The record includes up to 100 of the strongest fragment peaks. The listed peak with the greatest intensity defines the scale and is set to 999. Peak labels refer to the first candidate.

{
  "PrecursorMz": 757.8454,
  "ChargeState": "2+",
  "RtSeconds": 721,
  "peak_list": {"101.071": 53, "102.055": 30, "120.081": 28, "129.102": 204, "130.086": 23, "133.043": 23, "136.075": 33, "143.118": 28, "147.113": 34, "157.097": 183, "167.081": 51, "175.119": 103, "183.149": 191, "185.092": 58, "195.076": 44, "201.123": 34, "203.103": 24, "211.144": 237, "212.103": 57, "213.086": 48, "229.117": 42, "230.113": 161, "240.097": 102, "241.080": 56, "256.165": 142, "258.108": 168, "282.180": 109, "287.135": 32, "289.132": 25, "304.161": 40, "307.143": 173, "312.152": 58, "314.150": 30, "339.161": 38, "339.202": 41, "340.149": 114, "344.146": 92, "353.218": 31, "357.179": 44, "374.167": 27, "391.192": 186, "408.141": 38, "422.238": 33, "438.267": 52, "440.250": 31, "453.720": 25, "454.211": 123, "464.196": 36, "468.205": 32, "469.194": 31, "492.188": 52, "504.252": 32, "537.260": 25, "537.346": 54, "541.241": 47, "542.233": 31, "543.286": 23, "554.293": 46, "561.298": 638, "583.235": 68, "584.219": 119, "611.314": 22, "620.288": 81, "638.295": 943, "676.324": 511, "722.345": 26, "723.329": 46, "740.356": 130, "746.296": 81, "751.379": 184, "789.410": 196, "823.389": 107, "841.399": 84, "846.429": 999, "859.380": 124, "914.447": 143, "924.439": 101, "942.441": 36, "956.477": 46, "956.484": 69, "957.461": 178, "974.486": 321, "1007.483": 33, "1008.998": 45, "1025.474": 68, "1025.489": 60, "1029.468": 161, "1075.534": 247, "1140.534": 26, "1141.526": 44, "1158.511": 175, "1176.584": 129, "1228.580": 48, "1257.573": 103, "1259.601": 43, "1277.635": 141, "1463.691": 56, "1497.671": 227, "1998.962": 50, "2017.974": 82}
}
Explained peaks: 147.11 y1 +K; 307.14 y2 +C[+57.0215]; 454.21 y3 +F; 541.24 y4 +S; 638.30 y5 +P; 751.38 y6 +L; 914.45 y7 +Y; 1029.47 y8 +D; 1158.51 y9 +E; 1257.57 y10 +V; 258.11 b2 +QE; 357.18 b3 +V; 129.10 y1-H2O; 130.09 y1-NH3; 289.13 y2-H2O; 620.29 y5-H2O; 240.10 b2-H2O; 241.08 b2-NH3; 340.15 b3-NH3; 468.21 b4-H2O; 469.19 b4-NH3; 583.24 b5-H2O; 584.22 b5-NH3; 746.30 b6-H2O; 859.38 b7-H2O; 101.07 a1; 230.11 a2; 344.15 int VED; 408.14 int EDY; 492.19 int PSFC[+57.0215]; 102.06 E immonium; 120.08 F immonium; 133.04 C(cam) immonium; 136.08 Y immonium
Candidates:
1. QEVEDYLPSFC[+57.0215]K (near certain)
Modified residues: carbamidomethylation on C11 | Error: +0.2 ppm | Share of listed intensity explained: 36% | Order not fixed by the main ion series: Q1-E2

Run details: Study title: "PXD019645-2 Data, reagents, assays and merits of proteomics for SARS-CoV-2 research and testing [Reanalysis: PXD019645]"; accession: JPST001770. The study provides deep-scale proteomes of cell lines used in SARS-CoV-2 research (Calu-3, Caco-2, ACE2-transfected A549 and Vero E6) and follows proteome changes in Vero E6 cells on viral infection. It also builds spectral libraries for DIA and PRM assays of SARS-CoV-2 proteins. Digested with trypsin. Mass spectrometer used: Orbitrap Fusion Lumos.